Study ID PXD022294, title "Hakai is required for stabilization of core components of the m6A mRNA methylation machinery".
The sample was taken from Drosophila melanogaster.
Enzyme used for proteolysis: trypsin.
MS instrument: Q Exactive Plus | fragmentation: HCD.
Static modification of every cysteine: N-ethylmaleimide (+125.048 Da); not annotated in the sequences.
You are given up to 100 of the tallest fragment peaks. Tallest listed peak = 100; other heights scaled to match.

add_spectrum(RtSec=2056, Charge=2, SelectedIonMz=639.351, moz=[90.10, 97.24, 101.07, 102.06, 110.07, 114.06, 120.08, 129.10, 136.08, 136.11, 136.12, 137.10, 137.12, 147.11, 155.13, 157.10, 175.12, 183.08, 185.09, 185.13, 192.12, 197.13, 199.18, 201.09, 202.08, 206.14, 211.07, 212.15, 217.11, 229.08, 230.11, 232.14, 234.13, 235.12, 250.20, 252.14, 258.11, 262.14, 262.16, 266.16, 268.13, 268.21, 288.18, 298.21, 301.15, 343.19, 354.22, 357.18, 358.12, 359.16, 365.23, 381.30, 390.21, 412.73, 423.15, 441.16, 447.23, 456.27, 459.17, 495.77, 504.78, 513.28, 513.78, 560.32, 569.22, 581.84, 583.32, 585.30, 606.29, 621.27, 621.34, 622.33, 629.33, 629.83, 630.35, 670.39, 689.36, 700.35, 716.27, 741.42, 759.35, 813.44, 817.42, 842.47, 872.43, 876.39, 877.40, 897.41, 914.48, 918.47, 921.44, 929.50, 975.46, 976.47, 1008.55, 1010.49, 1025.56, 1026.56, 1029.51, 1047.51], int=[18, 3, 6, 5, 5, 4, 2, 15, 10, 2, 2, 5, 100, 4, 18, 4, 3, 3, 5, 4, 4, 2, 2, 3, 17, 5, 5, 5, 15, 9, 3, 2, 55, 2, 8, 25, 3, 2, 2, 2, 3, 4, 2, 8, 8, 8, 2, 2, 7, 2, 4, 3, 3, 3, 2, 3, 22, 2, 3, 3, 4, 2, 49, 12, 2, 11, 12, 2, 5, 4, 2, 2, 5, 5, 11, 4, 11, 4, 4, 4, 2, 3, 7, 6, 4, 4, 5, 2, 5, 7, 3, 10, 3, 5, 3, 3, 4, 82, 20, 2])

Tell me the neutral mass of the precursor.
The m/z less the proton mass (1.00728), all multiplied by 2, is 1276.687 Da.

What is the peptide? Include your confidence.
DK(+8)PSTASSDLIK(+8) (prob. 99%)

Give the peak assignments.
m/z 137.12: y1-H2O
m/z 155.13: y1
m/z 234.13: b2-H2O
m/z 235.12: b2-NH3
m/z 250.20: y2-H2O
m/z 252.14: b2
m/z 268.21: y2
m/z 357.18: int(PSTA)
m/z 381.30: y3
m/z 412.73: y8-H2O++
m/z 504.78: y10-H2O++
m/z 513.78: y10++
m/z 581.84: y11++
m/z 630.35: precursor-H2O++
m/z 670.39: y6
m/z 741.42: y7
m/z 842.47: y8
m/z 897.41: b9
m/z 929.50: y9
m/z 1008.55: y10-H2O
m/z 1010.49: b10
m/z 1026.56: y10

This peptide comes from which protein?
Spliceosome-associated protein CWC27 homolog (Dmel\CG10907, Q9VTN7), residues 268 to 279.

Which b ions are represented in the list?
b2, b9 and b10.

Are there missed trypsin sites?
Zero.

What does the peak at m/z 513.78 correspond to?
The identity of the m/z 513.78 peak is y10++: the last 10 residues (PSTASSDLIK), charge 2+.